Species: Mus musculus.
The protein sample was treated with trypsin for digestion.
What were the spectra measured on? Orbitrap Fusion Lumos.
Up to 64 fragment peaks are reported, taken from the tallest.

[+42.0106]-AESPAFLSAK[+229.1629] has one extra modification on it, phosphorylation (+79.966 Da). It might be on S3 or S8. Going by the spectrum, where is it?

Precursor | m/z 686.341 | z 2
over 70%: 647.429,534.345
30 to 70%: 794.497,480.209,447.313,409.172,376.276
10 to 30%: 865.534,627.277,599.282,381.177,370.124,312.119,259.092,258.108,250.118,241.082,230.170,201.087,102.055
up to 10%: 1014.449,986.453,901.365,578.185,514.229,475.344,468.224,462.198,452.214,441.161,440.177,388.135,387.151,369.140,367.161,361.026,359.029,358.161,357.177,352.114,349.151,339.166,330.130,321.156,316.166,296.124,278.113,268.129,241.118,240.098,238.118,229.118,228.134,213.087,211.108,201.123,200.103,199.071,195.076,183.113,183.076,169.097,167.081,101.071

The answer is S3, corresponding to [+42.0106]-AES[+79.9663]PAFLSAK[+229.1629]. There is a fit between y3 at 534.345, y4 at 647.429 and y5 at 794.497 and S3, and none between y3 at 534.345, y4 at 647.429 and y5 at 794.497 and S8.

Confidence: secure
Ion assignments:
y3 534.345
y4 647.429
y5 794.497
y1 376.276
b4-H3PO4 409.172
b5-H3PO4 480.209
y2 447.313
b3-H3PO4 312.119
whole tag 230.170
y6 865.534
b6-H3PO4 627.277
E immonium 102.055
internal-LS 201.123
b5 578.185
internal-PAF 316.166
internal-PA 169.097
internal-LS-H2O 183.113